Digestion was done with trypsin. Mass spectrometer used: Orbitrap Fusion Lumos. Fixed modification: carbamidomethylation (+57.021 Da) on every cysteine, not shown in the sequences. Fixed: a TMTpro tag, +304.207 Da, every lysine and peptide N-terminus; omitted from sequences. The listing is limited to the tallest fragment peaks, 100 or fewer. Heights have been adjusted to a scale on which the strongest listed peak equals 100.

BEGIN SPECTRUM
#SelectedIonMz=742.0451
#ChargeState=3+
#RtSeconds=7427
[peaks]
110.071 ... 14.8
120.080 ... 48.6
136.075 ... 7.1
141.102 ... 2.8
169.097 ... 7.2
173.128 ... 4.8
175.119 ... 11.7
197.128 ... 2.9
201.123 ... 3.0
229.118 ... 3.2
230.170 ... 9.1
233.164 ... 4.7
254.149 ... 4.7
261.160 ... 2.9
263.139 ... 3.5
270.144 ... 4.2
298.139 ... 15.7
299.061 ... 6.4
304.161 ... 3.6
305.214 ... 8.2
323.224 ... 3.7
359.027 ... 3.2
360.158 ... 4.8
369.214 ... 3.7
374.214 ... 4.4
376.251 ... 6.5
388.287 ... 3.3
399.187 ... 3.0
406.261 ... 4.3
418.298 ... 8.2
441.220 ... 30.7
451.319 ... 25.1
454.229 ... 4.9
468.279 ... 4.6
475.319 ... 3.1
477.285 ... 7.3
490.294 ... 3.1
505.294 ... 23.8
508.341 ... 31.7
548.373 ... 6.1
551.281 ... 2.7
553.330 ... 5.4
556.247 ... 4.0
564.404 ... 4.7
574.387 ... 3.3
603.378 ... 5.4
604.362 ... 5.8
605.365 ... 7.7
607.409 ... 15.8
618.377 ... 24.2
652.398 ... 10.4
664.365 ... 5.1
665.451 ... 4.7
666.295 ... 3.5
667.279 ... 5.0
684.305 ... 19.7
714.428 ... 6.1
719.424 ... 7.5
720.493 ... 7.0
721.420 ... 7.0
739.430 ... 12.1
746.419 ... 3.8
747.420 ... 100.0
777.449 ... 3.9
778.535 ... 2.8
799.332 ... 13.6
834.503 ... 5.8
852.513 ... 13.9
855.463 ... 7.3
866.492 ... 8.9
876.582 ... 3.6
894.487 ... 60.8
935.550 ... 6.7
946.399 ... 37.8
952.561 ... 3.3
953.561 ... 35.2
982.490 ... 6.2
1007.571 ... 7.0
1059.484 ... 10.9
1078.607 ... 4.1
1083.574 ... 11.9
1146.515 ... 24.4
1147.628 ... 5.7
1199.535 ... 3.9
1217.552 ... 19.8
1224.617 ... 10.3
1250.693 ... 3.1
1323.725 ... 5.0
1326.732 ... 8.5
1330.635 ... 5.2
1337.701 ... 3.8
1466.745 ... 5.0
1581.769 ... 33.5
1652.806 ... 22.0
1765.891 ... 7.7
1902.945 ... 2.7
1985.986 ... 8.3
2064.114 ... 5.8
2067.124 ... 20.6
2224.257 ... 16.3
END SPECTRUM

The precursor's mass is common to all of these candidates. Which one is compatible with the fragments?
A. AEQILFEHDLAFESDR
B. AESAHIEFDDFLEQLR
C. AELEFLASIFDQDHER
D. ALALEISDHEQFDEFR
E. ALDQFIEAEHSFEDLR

AELEFLASIFDQDHER, listed as C. Count the b and y ions that match: 3 for A, 3 for B, 18 for C, 3 for D and 3 for E.

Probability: 0.99
Explained peaks:
175.119,y1
304.161,y2
441.220,y3
556.247,y4
684.305,y5
799.332,y6
946.399,y7
1059.484,y8
1146.515,y9
1217.552,y10
1330.635,y11
376.251,b1
505.294,b2
618.377,b3
747.420,b4
894.487,b5
1007.571,b6
1078.607,b7
666.295,y5-H2O
667.279,y5-NH3
1199.535,y10-H2O
1147.628,b8-H2O
1765.891,b13-H2O
1902.945,b14-H2O
719.424,a4
866.492,a5
173.128,internal-SI-CO
201.123,internal-SI
233.164,internal-FL-CO
261.160,internal-FL
110.071,immonium H
120.080,immonium F
305.214,whole tag